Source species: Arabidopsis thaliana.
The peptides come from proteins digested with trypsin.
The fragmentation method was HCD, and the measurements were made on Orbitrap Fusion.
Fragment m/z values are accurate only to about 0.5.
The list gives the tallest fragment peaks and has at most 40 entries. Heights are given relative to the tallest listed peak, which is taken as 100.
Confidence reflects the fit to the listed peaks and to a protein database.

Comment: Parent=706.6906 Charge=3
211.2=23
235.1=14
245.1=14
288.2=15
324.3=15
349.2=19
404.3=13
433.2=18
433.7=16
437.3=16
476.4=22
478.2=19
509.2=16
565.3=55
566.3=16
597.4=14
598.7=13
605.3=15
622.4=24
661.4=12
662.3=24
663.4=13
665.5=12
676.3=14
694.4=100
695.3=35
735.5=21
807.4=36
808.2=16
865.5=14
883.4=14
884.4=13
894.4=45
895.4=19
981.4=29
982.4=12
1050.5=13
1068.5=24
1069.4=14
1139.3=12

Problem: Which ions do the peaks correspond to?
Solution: {"694.4": "y6", "565.3": "y5", "894.4": "y8", "807.4": "y7", "695.3": "y6 M+1", "981.4": "y9", "1068.5": "y10", "622.4": "b6", "735.5": "b7", "478.2": "y4", "895.4": "y8 M+1", "349.2": "y3", "566.3": "y5 M+1", "808.2": "y7 M+1", "509.2": "b5", "605.3": "b6-NH3", "245.1": "y2-NH3", "1069.4": "y10 M+1", "676.3": "y6-H2O", "1050.5": "b10 or y10-H2O", "404.3": "y7^2", "982.4": "y9 M+1"}

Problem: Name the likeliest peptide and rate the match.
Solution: NAPILLIDEASSSIESESSR
Match confidence: strong, 85%
Lower-ranked matches: NAPIILIDEASSSIESESSR (very weak, 10%)
Leucine and isoleucine cannot be told apart here.